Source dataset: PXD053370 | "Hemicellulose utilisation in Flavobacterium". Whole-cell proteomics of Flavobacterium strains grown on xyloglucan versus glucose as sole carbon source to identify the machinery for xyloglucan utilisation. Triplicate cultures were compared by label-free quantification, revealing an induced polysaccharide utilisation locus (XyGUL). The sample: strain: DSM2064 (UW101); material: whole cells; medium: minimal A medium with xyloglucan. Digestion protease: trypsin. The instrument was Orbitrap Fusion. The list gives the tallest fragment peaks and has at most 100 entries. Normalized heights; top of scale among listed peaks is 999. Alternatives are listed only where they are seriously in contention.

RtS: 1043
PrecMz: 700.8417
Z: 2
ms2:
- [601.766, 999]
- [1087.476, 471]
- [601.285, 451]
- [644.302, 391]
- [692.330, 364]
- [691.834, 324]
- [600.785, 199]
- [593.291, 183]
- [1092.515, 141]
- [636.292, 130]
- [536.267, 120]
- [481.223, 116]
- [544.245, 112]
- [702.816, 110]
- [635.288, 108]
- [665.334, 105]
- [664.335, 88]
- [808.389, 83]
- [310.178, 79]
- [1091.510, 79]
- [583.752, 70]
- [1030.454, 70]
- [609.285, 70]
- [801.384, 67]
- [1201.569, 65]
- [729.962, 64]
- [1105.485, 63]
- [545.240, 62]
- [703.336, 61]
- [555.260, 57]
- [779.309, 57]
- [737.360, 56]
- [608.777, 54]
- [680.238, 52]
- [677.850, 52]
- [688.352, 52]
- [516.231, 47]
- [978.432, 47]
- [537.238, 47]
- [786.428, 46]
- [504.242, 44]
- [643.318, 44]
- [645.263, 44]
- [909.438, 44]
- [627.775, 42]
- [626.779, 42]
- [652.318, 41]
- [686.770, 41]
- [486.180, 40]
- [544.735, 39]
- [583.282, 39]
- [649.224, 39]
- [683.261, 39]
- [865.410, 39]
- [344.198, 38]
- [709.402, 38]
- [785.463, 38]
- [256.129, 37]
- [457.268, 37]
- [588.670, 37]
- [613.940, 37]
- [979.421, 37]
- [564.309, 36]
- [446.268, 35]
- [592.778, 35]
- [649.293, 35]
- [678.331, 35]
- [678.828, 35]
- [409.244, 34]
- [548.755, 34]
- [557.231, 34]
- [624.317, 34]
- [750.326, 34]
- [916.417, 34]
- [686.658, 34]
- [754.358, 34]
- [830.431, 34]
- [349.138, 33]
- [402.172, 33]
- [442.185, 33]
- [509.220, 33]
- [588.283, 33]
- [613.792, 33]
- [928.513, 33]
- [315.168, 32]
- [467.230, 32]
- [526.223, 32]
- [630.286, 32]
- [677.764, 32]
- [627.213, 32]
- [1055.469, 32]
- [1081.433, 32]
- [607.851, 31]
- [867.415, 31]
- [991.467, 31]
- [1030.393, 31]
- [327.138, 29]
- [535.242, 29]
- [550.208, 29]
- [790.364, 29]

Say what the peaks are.
310.18 is y(2); 535.24 is y(10)-H2O++; 536.27 is y(4); 544.25 is y(10)++; 583.28 is b(6)-NH3; 593.29 is y(5); 600.79 is y(11)++; 635.29 is y(12)-H2O++; 644.30 is y(12)++; 664.34 is y(6); 691.83 is parent-H2O++; 692.33 is parent-NH3++; 737.36 is b(7); 801.38 is y(7); 808.39 is b(8); 865.41 is b(9); 916.42 is y(8); 1030.45 is y(9); 1087.48 is y(10); 1091.51 is b(11)

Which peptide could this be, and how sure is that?
ISIGNDHAGPEYK
How sure: 99%

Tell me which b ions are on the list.
b7, b8, b9 and b11.

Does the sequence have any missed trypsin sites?
Zero.

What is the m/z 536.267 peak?
Peak at m/z 536.267, assigned y(4): the last 4 residues (PEYK), charge 1+.

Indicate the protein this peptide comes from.
Ribose 5-phosphate isomerase B (SAMN02927916_0892, A0ABY0LB64, Flavobacterium anhuiense), residues 3 to 15; the same sequence is also encoded elsewhere (other genes: 1).